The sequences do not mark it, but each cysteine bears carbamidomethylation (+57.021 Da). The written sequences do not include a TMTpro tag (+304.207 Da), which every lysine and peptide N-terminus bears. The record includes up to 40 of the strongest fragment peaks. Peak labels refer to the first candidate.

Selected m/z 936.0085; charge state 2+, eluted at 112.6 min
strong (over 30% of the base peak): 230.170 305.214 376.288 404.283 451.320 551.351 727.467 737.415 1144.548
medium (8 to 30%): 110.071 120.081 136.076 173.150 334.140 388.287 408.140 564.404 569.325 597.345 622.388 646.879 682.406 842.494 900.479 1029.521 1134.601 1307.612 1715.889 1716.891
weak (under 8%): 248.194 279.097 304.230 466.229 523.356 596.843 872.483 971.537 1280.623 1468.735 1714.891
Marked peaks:
451.320: y1
564.404: y2
727.467: y3
842.494: y4
971.537: y5
1134.601: y6
404.283: b1
551.351: b2
622.388: b3
737.415: b4
900.479: b5
1029.521: b6
1144.548: b7
1307.612: b8
376.288: a1
523.356: a2
872.483: a5
279.097: internal DY
334.140: internal FAD
408.140: internal DYE
120.081: F immonium
136.076: Y immonium
305.214: whole tag
Candidate: VFADYEDYIK
Probability correct: 0.99
Other contenders: none close
PTMs: only the fixed ones
Chemical formula: C76[13C]14H133N13[15N]4O25
Share of listed intensity explained: 74%
Cleavages seen: 9 of 9
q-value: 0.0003
Protein: Glycogen phosphorylase, muscle form (PYGM, P11217)
Protein positions: 774-783
Organism: Homo sapiens
Order not fixed by the main ion series: none

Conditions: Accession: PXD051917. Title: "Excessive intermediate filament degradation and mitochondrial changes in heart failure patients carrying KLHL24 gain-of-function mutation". The specimen is from Homo sapiens. Digest: trypsin. The peptide ions were fragmented by HCD; the mass spectrometer was Orbitrap Exploris 480.